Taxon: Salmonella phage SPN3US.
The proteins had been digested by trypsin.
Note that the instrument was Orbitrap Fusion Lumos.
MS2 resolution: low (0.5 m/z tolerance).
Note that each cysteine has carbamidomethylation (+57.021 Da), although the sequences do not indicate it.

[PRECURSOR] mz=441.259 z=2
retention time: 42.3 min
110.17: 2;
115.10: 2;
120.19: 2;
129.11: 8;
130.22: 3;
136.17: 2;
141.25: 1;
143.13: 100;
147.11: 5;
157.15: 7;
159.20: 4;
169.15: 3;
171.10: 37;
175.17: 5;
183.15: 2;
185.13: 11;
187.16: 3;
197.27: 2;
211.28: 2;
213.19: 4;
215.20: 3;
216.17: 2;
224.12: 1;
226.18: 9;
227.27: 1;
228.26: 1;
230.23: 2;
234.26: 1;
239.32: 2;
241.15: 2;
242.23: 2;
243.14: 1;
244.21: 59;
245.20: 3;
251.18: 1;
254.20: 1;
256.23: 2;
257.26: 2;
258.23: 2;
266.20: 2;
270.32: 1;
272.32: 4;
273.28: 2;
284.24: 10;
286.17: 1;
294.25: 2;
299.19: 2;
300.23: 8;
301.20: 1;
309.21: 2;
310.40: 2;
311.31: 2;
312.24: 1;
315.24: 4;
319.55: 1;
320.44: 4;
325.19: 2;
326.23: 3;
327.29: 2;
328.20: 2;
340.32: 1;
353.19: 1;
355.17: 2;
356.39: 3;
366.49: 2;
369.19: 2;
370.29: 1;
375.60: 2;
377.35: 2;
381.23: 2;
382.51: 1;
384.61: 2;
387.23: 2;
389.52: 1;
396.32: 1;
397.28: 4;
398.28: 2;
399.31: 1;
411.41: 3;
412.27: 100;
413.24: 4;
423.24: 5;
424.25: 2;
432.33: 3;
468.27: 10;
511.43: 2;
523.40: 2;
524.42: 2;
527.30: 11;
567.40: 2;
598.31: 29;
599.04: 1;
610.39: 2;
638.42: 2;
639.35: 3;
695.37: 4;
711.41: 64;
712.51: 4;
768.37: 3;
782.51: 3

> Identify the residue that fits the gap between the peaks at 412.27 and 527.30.
Gap 115.03: aspartate (D), residue mass 115.03.

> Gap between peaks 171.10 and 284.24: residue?
Gap of 113.14 observed, consistent with residue mass 113.08 for leucine or isoleucine (L/I).

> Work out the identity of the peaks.
147.11 -> y1 | 244.21 -> y2 | 315.24 -> y3 | 412.27 -> y4 | 527.30 -> y5 | 598.31 -> y6 | 711.41 -> y7 | 171.10 -> b2 | 284.24 -> b3 | 355.17 -> b4 | 129.11 -> y1-H2O | 226.18 -> y2-H2O | 266.20 -> b3-H2O | 143.13 -> a2 | 413.24 -> y4 iso1 | 712.51 -> y7 iso1

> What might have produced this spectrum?
#1 AVLADPAPK: 0.99

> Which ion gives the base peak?
The identity of the m/z 143.13 peak is a2: the first 2 residues (AV), charge 1+, minus CO.

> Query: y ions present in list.
y1, y2, y3, y4, y5, y6 and y7.